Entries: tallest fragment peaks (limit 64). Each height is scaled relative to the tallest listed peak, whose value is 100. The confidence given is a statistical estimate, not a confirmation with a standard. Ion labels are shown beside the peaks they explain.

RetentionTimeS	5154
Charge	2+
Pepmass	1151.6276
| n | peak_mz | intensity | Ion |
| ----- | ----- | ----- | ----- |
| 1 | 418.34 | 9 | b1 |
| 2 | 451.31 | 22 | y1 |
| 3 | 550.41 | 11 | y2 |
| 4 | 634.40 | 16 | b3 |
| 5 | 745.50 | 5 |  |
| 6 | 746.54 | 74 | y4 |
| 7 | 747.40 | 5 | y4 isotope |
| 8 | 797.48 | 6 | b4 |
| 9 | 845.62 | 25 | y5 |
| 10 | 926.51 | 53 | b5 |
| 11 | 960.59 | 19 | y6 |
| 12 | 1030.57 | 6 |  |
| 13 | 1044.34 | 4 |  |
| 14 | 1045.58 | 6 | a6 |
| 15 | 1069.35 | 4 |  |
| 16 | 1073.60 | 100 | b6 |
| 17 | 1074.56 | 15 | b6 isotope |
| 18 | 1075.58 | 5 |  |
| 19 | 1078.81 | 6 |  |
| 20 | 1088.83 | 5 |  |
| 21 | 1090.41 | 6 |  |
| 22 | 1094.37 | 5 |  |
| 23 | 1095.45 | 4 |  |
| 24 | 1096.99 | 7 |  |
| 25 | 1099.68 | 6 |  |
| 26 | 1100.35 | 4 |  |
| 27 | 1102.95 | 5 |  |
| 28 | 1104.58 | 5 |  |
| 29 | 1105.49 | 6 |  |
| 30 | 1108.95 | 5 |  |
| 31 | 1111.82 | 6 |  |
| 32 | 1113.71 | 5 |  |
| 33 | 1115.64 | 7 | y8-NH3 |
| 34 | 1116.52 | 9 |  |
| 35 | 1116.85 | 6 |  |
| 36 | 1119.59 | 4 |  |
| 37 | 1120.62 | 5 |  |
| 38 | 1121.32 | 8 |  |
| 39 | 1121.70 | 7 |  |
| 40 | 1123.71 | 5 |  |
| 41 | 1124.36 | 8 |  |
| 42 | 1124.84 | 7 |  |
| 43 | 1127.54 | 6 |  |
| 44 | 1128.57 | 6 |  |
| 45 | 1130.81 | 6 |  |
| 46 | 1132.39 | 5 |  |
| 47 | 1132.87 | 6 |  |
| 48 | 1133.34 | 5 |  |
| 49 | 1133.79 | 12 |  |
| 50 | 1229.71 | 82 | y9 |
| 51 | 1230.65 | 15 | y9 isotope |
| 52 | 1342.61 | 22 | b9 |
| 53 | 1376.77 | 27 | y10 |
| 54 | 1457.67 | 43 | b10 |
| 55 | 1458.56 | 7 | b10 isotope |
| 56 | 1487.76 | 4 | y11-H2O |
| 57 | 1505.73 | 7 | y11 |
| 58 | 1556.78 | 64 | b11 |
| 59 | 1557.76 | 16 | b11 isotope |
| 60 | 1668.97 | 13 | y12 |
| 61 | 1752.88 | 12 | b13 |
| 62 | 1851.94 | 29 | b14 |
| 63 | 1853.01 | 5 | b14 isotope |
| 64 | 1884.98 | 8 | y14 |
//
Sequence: (+304.21)-LSEYEFPGDDVPVVK(+304.21) [0.99]
Elemental formula: C94[13C]14H166N18[15N]4O32
Specificity: one end was not made by the enzyme

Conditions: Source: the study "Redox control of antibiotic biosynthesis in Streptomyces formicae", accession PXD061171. The specimen is from Streptomyces formicae. Recorded for this sample: material: whole-cell biomass; medium: SFM agar; time: 5 days growth. Proteolysis was carried out with trypsin. Which instrument and fragmentation? Orbitrap Eclipse and CID. Fragment tolerance: 0.5 m/z.